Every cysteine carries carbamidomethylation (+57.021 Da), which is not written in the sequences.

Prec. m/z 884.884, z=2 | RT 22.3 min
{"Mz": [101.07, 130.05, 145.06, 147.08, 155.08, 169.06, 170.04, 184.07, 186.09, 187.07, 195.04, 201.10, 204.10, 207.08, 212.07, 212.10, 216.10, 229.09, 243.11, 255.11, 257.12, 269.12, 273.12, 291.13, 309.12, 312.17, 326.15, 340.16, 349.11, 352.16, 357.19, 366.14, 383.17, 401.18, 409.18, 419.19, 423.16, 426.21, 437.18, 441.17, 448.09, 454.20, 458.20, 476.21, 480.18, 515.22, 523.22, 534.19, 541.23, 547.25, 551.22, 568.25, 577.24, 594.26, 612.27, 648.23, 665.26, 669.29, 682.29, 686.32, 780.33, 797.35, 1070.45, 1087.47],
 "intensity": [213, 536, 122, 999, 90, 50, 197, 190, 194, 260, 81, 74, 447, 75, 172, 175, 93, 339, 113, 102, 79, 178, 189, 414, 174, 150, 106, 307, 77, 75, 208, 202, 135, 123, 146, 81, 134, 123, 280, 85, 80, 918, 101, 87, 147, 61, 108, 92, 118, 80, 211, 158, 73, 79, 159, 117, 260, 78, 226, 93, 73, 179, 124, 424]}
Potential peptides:
1. NNPGGGANPGGGTGNAGQSGQ (very strong, 99%)
Elemental formula: C67H105N27O30
Explained intensity: 73%
Measured neutral mass: 1767.753 Da
Identified fragments: 101.07 Imm-Q, 130.05 y1-17, 145.06 int SG, 147.08 y1, 155.08 int PG, 186.09 y2-18, 187.07 y2-17, 201.10 a2, 204.10 y2, 212.07 b2-17, 212.10 int NP, 216.10 int QS, 229.09 b2, 243.11 int GAN, 257.12 int AGQ, 269.12 int NPG, 273.12 y3-18, 291.13 y3, 309.12 b3-17, 326.15 b3, 340.16 int GANP, 366.14 b4-17, 383.17 b4, 401.18 y4-18, 419.19 y4, 423.16 b5-17, 454.20 int PGGGAN, 458.20 y5-18, 476.21 y5, 480.18 b6-17, 547.25 y6, 551.22 b7-17, 568.25 b7, 665.26 b8-17, 682.29 b8, 1070.45 y13-17, 1087.47 y13

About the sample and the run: Origin (species): Synechococcus elongatus PCC 7942 = FACHB-805. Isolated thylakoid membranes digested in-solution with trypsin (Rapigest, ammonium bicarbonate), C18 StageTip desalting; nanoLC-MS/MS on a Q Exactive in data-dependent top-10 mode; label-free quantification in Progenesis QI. Recorded for this sample: strain: PCC 7942; material: isolated thylakoid membranes; genotype: wild type; medium: BG11; treatment: growth light (40 µmol photons m-2 s-1); time: 14 days. Digestion enzyme: trypsin. The instrument in this experiment was Q Exactive.